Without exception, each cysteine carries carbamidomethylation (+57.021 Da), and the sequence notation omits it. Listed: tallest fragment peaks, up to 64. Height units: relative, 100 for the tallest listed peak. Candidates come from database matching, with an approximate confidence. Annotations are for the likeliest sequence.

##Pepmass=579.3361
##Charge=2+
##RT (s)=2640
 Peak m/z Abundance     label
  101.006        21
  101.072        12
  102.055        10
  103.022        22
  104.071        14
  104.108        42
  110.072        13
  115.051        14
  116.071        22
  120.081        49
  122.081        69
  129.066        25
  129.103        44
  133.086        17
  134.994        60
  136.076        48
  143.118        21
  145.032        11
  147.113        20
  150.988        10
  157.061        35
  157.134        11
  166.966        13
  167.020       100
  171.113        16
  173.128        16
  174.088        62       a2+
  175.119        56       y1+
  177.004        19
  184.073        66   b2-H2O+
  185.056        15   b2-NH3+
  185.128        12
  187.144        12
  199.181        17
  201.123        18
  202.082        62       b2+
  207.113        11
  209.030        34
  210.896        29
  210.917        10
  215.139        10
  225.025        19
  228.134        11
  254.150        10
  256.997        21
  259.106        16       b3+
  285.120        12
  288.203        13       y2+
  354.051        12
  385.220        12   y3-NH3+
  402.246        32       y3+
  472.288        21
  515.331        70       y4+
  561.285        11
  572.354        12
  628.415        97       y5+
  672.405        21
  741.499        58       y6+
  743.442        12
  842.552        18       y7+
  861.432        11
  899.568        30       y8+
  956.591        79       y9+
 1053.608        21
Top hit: NSGGTLLLNIR
Match confidence: 0.99
Molecular formula: C49H88N16O16; Precursor mass error: +1.1 ppm; Share of listed intensity explained: 38%; Cleavages seen: 9 of 10; Precursor neutral mass: 1156.658 Da; Order not shown by the fragments: N1-S2

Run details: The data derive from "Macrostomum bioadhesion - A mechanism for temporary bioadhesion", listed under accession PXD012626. The sample comes from Macrostomum lignano. Protease for the digest: trypsin. Instrument and fragmentation method: Q Exactive, HCD.